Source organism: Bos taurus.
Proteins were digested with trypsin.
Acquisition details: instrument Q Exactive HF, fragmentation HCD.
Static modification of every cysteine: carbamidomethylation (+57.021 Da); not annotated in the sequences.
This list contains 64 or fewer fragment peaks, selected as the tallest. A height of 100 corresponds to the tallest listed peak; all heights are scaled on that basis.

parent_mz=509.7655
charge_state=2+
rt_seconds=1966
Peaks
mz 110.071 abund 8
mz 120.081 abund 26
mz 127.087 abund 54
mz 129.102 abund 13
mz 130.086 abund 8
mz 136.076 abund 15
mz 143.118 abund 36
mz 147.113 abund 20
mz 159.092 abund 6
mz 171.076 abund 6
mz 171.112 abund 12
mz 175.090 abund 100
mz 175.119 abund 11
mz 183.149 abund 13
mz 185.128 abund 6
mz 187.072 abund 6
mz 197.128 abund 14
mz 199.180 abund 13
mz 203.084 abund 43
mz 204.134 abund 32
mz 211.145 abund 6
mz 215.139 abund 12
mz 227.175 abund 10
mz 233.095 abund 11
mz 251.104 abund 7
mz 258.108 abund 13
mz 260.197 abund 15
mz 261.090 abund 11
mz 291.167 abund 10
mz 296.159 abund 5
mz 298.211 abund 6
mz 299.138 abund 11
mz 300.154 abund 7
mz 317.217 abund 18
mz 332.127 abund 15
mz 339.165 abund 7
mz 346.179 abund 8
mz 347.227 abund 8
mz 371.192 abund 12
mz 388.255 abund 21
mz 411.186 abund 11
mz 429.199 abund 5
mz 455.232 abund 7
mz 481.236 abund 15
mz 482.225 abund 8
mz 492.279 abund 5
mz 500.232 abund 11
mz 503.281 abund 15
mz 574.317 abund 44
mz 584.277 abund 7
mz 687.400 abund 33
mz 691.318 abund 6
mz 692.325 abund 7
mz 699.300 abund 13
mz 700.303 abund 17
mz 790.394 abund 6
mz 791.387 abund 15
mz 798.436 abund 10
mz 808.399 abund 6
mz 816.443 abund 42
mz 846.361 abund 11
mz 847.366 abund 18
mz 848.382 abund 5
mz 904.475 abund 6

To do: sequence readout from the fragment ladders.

The precursor has m/z 509.7655 and charge 2+, which gives a neutral mass of 1017.516 Da.

Reading from the C-terminal end, the y series starts at water plus a proton (19.018):
y1 147.113: +128.095 = K
y2 204.134: +57.021 = G
y3 317.217: +113.083 = L/I
y4 388.255: +71.038 = A
y5 503.281: +115.026 = D
y6 574.317: +71.036 = A
y7 687.400: +113.083 = L/I
y8 816.443: +129.043 = E
The gap from the last y ion to the whole peptide (MH+) is 202.08, which corresponds to perhaps A + M, or T + T (order unknown)

We read the b series from the N-terminus, starting from a proton (1.007):
b2 203.084: +202.077 = perhaps A + M, or D + S, or T + T (order unknown)
b3 332.127: +129.043 = E

Together the steps give [202.077]ELADALGK, with each open stretch written as its mass. Mass does not tell L from I, so L stands for either.

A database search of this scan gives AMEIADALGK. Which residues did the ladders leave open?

202.077 = AM (calculated 202.078)
The whole peptide comes to 1017.516 Da, against 1017.516 measured.

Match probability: 0.99
Marked peaks:
  129.10 y1-H2O
  130.09 y1-NH3
  143.12 int. LG-CO
  147.11 y1
  171.11 int. LG
  175.09 a2
  185.13 int. IA
  187.07 int. AD
  203.08 b2
  204.13 y2
  233.10 int. ME-CO
  258.11 int. ADA
  261.09 int. ME
  300.15 int. IAD
  317.22 y3
  332.13 b3
  371.19 int. IADA
  388.26 y4
  429.20 int. EIAD
  503.28 y5
  574.32 y6
  687.40 y7
  798.44 y8-H2O
  816.44 y8